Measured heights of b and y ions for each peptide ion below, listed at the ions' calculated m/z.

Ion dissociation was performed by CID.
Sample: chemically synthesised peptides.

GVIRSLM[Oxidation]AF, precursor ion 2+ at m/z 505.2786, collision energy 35
MZ = 157.0972 | intensity = 1 | ann = b2,
MZ = 166.0863 | intensity = 31 | ann = y1,
MZ = 237.1234 | intensity = 45 | ann = y2,
MZ = 257.1608 | intensity = 1 | ann = b5(2+),
MZ = 270.1812 | intensity = 4 | ann = b3,
MZ = 384.1588 | intensity = 25 | ann = y3,
MZ = 387.2206 | intensity = 18 | ann = b7(2+),
MZ = 422.7391 | intensity = 100 | ann = b8(2+),
MZ = 426.2823 | intensity = 20 | ann = b4,
MZ = 427.2336 | intensity = 23 | ann = y7(2+),
MZ = 476.7679 | intensity = 3 | ann = y8(2+),
MZ = 497.2428 | intensity = 17 | ann = y4,
MZ = 513.3143 | intensity = 3 | ann = b5,
MZ = 584.2748 | intensity = 13 | ann = y5,
MZ = 626.3984 | intensity = 29 | ann = b6,
MZ = 740.3760 | intensity = 13 | ann = y6,
MZ = 773.4338 | intensity = 88 | ann = b7,
MZ = 844.4709 | intensity = 60 | ann = b8,
MZ = 853.4600 | intensity = 13 | ann = y7

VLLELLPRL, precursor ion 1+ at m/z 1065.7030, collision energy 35
MZ = 326.2438 | intensity = 4 | ann = b3,
MZ = 385.2558 | intensity = 17 | ann = y3,
MZ = 455.2864 | intensity = 18 | ann = b4,
MZ = 498.3398 | intensity = 27 | ann = y4,
MZ = 568.3705 | intensity = 31 | ann = b5,
MZ = 611.4239 | intensity = 100 | ann = y5,
MZ = 681.4545 | intensity = 14 | ann = b6,
MZ = 740.4665 | intensity = 5 | ann = y6,
MZ = 778.5073 | intensity = 1 | ann = b7,
MZ = 853.5505 | intensity = 6 | ann = y7,
MZ = 934.6084 | intensity = 41 | ann = b8,
MZ = 966.6346 | intensity = 3 | ann = y8

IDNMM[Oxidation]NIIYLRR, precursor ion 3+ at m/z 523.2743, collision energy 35
MZ = 166.1137 | intensity = 1 | ann = y2(2+),
MZ = 175.1190 | intensity = 1 | ann = y1,
MZ = 229.1183 | intensity = 9 | ann = b2,
MZ = 304.1874 | intensity = 2 | ann = y4(2+),
MZ = 331.2201 | intensity = 1 | ann = y2,
MZ = 343.1612 | intensity = 2 | ann = b3,
MZ = 360.7294 | intensity = 2 | ann = y5(2+),
MZ = 417.2714 | intensity = 1 | ann = y6(2+),
MZ = 444.3041 | intensity = 1 | ann = y3,
MZ = 474.2017 | intensity = 4 | ann = b4,
MZ = 474.2929 | intensity = 4 | ann = y7(2+),
MZ = 547.8106 | intensity = 16 | ann = y8(2+),
MZ = 607.3674 | intensity = 1 | ann = y4,
MZ = 613.3308 | intensity = 14 | ann = y9(2+),
MZ = 621.2371 | intensity = 1 | ann = b5,
MZ = 670.3523 | intensity = 100 | ann = y10(2+),
MZ = 697.3520 | intensity = 2 | ann = b11(2+),
MZ = 727.8658 | intensity = 78 | ann = y11(2+),
MZ = 735.2800 | intensity = 1 | ann = b6,
MZ = 833.5356 | intensity = 1 | ann = y6,
MZ = 848.3641 | intensity = 1 | ann = b7,
MZ = 947.5785 | intensity = 1 | ann = y7,
MZ = 961.4482 | intensity = 1 | ann = b8,
MZ = 1124.5115 | intensity = 1 | ann = b9,
MZ = 1237.5956 | intensity = 1 | ann = b10

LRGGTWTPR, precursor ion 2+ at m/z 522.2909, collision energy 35
MZ = 175.1190 | intensity = 10 | ann = y1,
MZ = 243.1452 | intensity = 1 | ann = b5(2+),
MZ = 270.1924 | intensity = 17 | ann = b2,
MZ = 272.1717 | intensity = 14 | ann = y2,
MZ = 280.1530 | intensity = 1 | ann = y4(2+),
MZ = 327.2139 | intensity = 2 | ann = b3,
MZ = 336.1848 | intensity = 1 | ann = b6(2+),
MZ = 359.1876 | intensity = 1 | ann = y6(2+),
MZ = 373.2194 | intensity = 8 | ann = y3,
MZ = 384.2354 | intensity = 4 | ann = b4,
MZ = 386.7086 | intensity = 1 | ann = b7(2+),
MZ = 435.2350 | intensity = 5 | ann = b8(2+),
MZ = 465.7488 | intensity = 19 | ann = y8(2+),
MZ = 485.2831 | intensity = 7 | ann = b5,
MZ = 559.2987 | intensity = 8 | ann = y4,
MZ = 660.3464 | intensity = 6 | ann = y5,
MZ = 671.3624 | intensity = 13 | ann = b6,
MZ = 717.3679 | intensity = 9 | ann = y6,
MZ = 772.4100 | intensity = 53 | ann = b7,
MZ = 774.3893 | intensity = 100 | ann = y7,
MZ = 869.4628 | intensity = 7 | ann = b8,
MZ = 930.4904 | intensity = 1 | ann = y8

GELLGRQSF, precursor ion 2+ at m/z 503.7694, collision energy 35
MZ = 166.0863 | intensity = 10 | ann = y1,
MZ = 187.0713 | intensity = 9 | ann = b2,
MZ = 253.1183 | intensity = 11 | ann = y2,
MZ = 297.6534 | intensity = 1 | ann = y5(2+),
MZ = 300.1554 | intensity = 45 | ann = b3,
MZ = 313.6847 | intensity = 1 | ann = b6(2+),
MZ = 354.1954 | intensity = 3 | ann = y6(2+),
MZ = 377.7140 | intensity = 1 | ann = b7(2+),
MZ = 381.1768 | intensity = 4 | ann = y3,
MZ = 410.7374 | intensity = 58 | ann = y7(2+),
MZ = 413.2395 | intensity = 46 | ann = b4,
MZ = 421.2299 | intensity = 28 | ann = b8(2+),
MZ = 470.2609 | intensity = 3 | ann = b5,
MZ = 475.2587 | intensity = 1 | ann = y8(2+),
MZ = 537.2780 | intensity = 6 | ann = y4,
MZ = 594.2994 | intensity = 100 | ann = y5,
MZ = 626.3621 | intensity = 9 | ann = b6,
MZ = 707.3835 | intensity = 46 | ann = y6,
MZ = 754.4206 | intensity = 19 | ann = b7,
MZ = 820.4676 | intensity = 9 | ann = y7,
MZ = 841.4526 | intensity = 26 | ann = b8

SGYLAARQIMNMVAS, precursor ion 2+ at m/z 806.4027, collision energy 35
MZ = 276.1554 | intensity = 1 | ann = y3,
MZ = 308.1241 | intensity = 1 | ann = b3,
MZ = 360.1954 | intensity = 1 | ann = b7(2+),
MZ = 407.1959 | intensity = 1 | ann = y4,
MZ = 421.2082 | intensity = 1 | ann = b4,
MZ = 424.2247 | intensity = 1 | ann = b8(2+),
MZ = 480.7667 | intensity = 1 | ann = b9(2+),
MZ = 492.2453 | intensity = 1 | ann = b5,
MZ = 521.2388 | intensity = 1 | ann = y5,
MZ = 525.2651 | intensity = 1 | ann = y9(2+),
MZ = 546.2869 | intensity = 1 | ann = b10(2+),
MZ = 560.7837 | intensity = 1 | ann = y10(2+),
MZ = 563.2824 | intensity = 1 | ann = b6,
MZ = 596.3022 | intensity = 1 | ann = y11(2+),
MZ = 603.3084 | intensity = 42 | ann = b11(2+),
MZ = 652.8443 | intensity = 5 | ann = y12(2+),
MZ = 668.8287 | intensity = 82 | ann = b12(2+),
MZ = 718.3629 | intensity = 100 | ann = b13(2+),
MZ = 734.3760 | intensity = 1 | ann = y13(2+),
MZ = 753.8814 | intensity = 90 | ann = b14(2+),
MZ = 765.3633 | intensity = 1 | ann = y7,
MZ = 847.4421 | intensity = 2 | ann = b8,
MZ = 893.4219 | intensity = 1 | ann = y8,
MZ = 960.5261 | intensity = 8 | ann = b9,
MZ = 1049.5231 | intensity = 1 | ann = y9,
MZ = 1091.5667 | intensity = 9 | ann = b10,
MZ = 1120.5602 | intensity = 1 | ann = y10,
MZ = 1191.5973 | intensity = 1 | ann = y11,
MZ = 1205.6095 | intensity = 5 | ann = b11,
MZ = 1304.6814 | intensity = 1 | ann = y12,
MZ = 1336.6500 | intensity = 4 | ann = b12,
MZ = 1435.7185 | intensity = 2 | ann = b13,
MZ = 1467.7446 | intensity = 1 | ann = y13,
MZ = 1506.7556 | intensity = 1 | ann = b14

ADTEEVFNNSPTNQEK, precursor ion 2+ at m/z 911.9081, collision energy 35
MZ = 276.1554 | intensity = 4 | ann = y2,
MZ = 288.1190 | intensity = 1 | ann = b3,
MZ = 404.2140 | intensity = 8 | ann = y3,
MZ = 417.1616 | intensity = 2 | ann = b4,
MZ = 459.2198 | intensity = 4 | ann = y8(2+),
MZ = 516.2413 | intensity = 1 | ann = y9(2+),
MZ = 518.2569 | intensity = 11 | ann = y4,
MZ = 546.2042 | intensity = 11 | ann = b5,
MZ = 619.3046 | intensity = 6 | ann = y5,
MZ = 639.3097 | intensity = 2 | ann = y11(2+),
MZ = 645.2726 | intensity = 33 | ann = b6,
MZ = 716.3574 | intensity = 100 | ann = y6,
MZ = 768.3522 | intensity = 7 | ann = y13(2+),
MZ = 792.3410 | intensity = 29 | ann = b7,
MZ = 803.3893 | intensity = 53 | ann = y7,
MZ = 818.8761 | intensity = 13 | ann = y14(2+),
MZ = 876.3896 | intensity = 12 | ann = y15(2+),
MZ = 917.4323 | intensity = 2 | ann = y8,
MZ = 1020.4269 | intensity = 20 | ann = b9,
MZ = 1031.4752 | intensity = 49 | ann = y9,
MZ = 1107.4589 | intensity = 42 | ann = b10,
MZ = 1178.5437 | intensity = 70 | ann = y10,
MZ = 1204.5117 | intensity = 2 | ann = b11,
MZ = 1277.6121 | intensity = 14 | ann = y11,
MZ = 1305.5593 | intensity = 5 | ann = b12,
MZ = 1406.6547 | intensity = 6 | ann = y12,
MZ = 1419.6023 | intensity = 10 | ann = b13,
MZ = 1535.6973 | intensity = 1 | ann = y13,
MZ = 1547.6609 | intensity = 12 | ann = b14,
MZ = 1676.7035 | intensity = 14 | ann = b15

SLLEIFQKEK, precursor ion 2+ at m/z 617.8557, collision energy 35
MZ = 201.1234 | intensity = 17 | ann = b2,
MZ = 276.1554 | intensity = 9 | ann = y2,
MZ = 314.2074 | intensity = 14 | ann = b3,
MZ = 340.1923 | intensity = 1 | ann = y5(2+),
MZ = 404.2504 | intensity = 14 | ann = y3,
MZ = 443.2500 | intensity = 25 | ann = b4,
MZ = 461.2556 | intensity = 8 | ann = y7(2+),
MZ = 480.2816 | intensity = 1 | ann = b8(2+),
MZ = 517.7977 | intensity = 100 | ann = y8(2+),
MZ = 532.3090 | intensity = 16 | ann = y4,
MZ = 556.3341 | intensity = 10 | ann = b5,
MZ = 574.3397 | intensity = 9 | ann = y9(2+),
MZ = 679.3774 | intensity = 70 | ann = y5,
MZ = 703.4025 | intensity = 5 | ann = b6,
MZ = 792.4614 | intensity = 59 | ann = y6,
MZ = 831.4611 | intensity = 5 | ann = b7,
MZ = 921.5040 | intensity = 58 | ann = y7,
MZ = 959.5560 | intensity = 4 | ann = b8,
MZ = 1034.5880 | intensity = 33 | ann = y8,
MZ = 1088.5986 | intensity = 23 | ann = b9,
MZ = 1147.6721 | intensity = 1 | ann = y9

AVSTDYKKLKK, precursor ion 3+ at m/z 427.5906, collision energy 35
MZ = 138.1075 | intensity = 1 | ann = y2(2+),
MZ = 147.1128 | intensity = 1 | ann = y1,
MZ = 171.1128 | intensity = 21 | ann = b2,
MZ = 194.6496 | intensity = 1 | ann = y3(2+),
MZ = 258.1448 | intensity = 2 | ann = b3,
MZ = 275.2078 | intensity = 1 | ann = y2,
MZ = 359.1925 | intensity = 1 | ann = b4,
MZ = 383.1925 | intensity = 1 | ann = b7(2+),
MZ = 388.2918 | intensity = 1 | ann = y3,
MZ = 404.2762 | intensity = 20 | ann = y6(2+),
MZ = 461.7896 | intensity = 2 | ann = y7(2+),
MZ = 474.2195 | intensity = 2 | ann = b5,
MZ = 503.7820 | intensity = 2 | ann = b9(2+),
MZ = 512.3135 | intensity = 7 | ann = y8(2+),
MZ = 516.3868 | intensity = 1 | ann = y4,
MZ = 555.8295 | intensity = 100 | ann = y9(2+),
MZ = 567.8295 | intensity = 5 | ann = b10(2+),
MZ = 605.3637 | intensity = 7 | ann = y10(2+),
MZ = 637.2828 | intensity = 1 | ann = b6,
MZ = 644.4818 | intensity = 1 | ann = y5,
MZ = 765.3777 | intensity = 1 | ann = b7,
MZ = 807.5451 | intensity = 1 | ann = y6,
MZ = 893.4727 | intensity = 1 | ann = b8,
MZ = 922.5720 | intensity = 1 | ann = y7,
MZ = 1006.5568 | intensity = 1 | ann = b9,
MZ = 1023.6197 | intensity = 1 | ann = y8

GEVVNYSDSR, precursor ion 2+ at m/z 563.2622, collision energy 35
MZ = 175.1190 | intensity = 1 | ann = y1,
MZ = 187.0713 | intensity = 10 | ann = b2,
MZ = 262.1510 | intensity = 15 | ann = y2,
MZ = 286.1397 | intensity = 39 | ann = b3,
MZ = 314.1403 | intensity = 1 | ann = y5(2+),
MZ = 371.1617 | intensity = 1 | ann = y6(2+),
MZ = 377.1779 | intensity = 16 | ann = y3,
MZ = 385.2082 | intensity = 32 | ann = b4,
MZ = 420.6960 | intensity = 4 | ann = y7(2+),
MZ = 464.2100 | intensity = 49 | ann = y4,
MZ = 470.2302 | intensity = 28 | ann = y8(2+),
MZ = 499.2511 | intensity = 14 | ann = b5,
MZ = 534.7515 | intensity = 3 | ann = y9(2+),
MZ = 627.2733 | intensity = 40 | ann = y5,
MZ = 662.3144 | intensity = 17 | ann = b6,
MZ = 741.3162 | intensity = 100 | ann = y6,
MZ = 749.3464 | intensity = 7 | ann = b7,
MZ = 840.3846 | intensity = 61 | ann = y7,
MZ = 864.3734 | intensity = 12 | ann = b8,
MZ = 939.4531 | intensity = 17 | ann = y8,
MZ = 951.4054 | intensity = 1 | ann = b9